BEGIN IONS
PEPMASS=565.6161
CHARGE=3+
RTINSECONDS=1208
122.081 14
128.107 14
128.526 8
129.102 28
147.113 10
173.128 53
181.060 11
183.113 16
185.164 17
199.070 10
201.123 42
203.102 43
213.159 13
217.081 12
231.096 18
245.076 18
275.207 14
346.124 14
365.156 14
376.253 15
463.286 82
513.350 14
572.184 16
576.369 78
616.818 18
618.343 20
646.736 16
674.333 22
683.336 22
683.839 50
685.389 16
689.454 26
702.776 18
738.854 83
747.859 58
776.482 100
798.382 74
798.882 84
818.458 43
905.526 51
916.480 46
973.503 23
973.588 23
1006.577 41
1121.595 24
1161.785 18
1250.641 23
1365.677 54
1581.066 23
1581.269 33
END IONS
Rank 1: VTEDEDTESLLSTKK
ID confidence: confident, 99%
Other contenders: nothing close
Chemical formula: C70H119N17O31
Theoretical neutral mass: 1693.8258 Da
Mass error: +0.4 ppm
Matched intensity: 72%
Organism: Spironucleus salmonicida
Residues the ladder does not order: none
Peaks accounted for: y1-H2O = 129.102, y1 = 147.113, a2 = 173.128, b2-H2O = 183.113, int(DT-H2O) = 199.070, b2 = 201.123, int(TE-CO) = 203.102, int(DT) = 217.081, int(TE) = 231.096, int(ED) = 245.076, y2 = 275.207, int(TED) = 346.124, y3 = 376.253, y4 = 463.286, y5 = 576.369, y11-H2O++ = 616.818, y12-H2O++ = 674.333, y12++ = 683.336, y6 = 689.454, y13-H2O++ = 738.854, y13++ = 747.859, y7 = 776.482, y14++ = 798.382, y14++ isotope = 798.882, y8 = 905.526, y9 = 1006.577, y10 = 1121.595, y11 = 1250.641, y12 = 1365.677

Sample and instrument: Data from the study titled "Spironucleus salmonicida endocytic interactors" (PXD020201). Source species: Spironucleus salmonicida. The sample: extract: native anti-HA co-immunoprecipitation eluate. Cleaved with trypsin. Spectrometer: Orbitrap Fusion Lumos.